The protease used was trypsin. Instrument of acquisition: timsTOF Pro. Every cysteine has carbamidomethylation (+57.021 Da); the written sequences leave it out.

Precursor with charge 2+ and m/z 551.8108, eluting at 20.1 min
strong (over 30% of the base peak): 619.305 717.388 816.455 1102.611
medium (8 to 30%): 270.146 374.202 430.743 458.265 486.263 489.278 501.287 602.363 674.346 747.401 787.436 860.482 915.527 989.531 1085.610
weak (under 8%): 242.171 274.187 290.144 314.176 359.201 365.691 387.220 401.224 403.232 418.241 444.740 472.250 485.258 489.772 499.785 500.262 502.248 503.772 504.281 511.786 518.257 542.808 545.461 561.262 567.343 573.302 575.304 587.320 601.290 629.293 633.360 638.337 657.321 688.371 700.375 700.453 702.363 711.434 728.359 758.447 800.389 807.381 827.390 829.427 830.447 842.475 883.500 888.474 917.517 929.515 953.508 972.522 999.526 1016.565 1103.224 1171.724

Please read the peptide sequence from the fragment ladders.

Precursor m/z 551.8108 at 2+ works out to 1101.607 Da neutral mass.

For the y series, read from the C-terminus and start from water plus a proton (19.018):
y2 274.187: +255.169 = perhaps R + V (order unknown)
y3 403.232: +129.045 = E
y4 518.257: +115.025 = D
y5 619.305: +101.048 = T
y6 747.401: +128.096 = K
y7 860.482: +113.081 = L/I
y8 989.531: +129.049 = E
Interval from the last y ion to the full peptide (MH+): 113.08 = L/I

b series, read from the N-terminus, starting from a proton (1.007):
b(n) 700.375: +699.368 = a gap, left open
b(n) 829.427: +129.052 = E
Interval from the last b ion to the full peptide (MH+ less H2O): 255.18 = perhaps R + V (order unknown)

Together the steps give LELKTDE<255.169>, with each open stretch written as its mass. Leu and Ile weigh the same, so both are written L.

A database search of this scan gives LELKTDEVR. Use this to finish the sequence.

- VR: calculated 255.170, observed 255.169
Calculated mass 1101.603 Da; observed 1101.607 Da.

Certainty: 99%
Assigned peaks: y2+ (274.187) | y6-NH3++ (365.691) | y6++ (374.202) | y3+ (403.232) | y7++ (430.743) | y8-H2O++ (486.263) | y4+ (518.257) | precursor-H2O++ (542.808) | b5-H2O+ (567.343) | y5-H2O+ (601.290) | y5+ (619.305) | b6+ (700.375) | y6+ (747.401) | b7+ (829.427) | y7-H2O+ (842.475) | y7+ (860.482) | y8+ (989.531) | precursor+ (1102.611)
Further peaks fit a co-eluting peptide: STVVDIAKDR [z=2] - y2+ (290.144) | b4+ (387.220) | y3+ (418.241) | y4+ (489.278) | b5+ (502.248) | y5+ (602.363) | y6+ (717.388) | y7+ (816.455) | y8+ (915.527)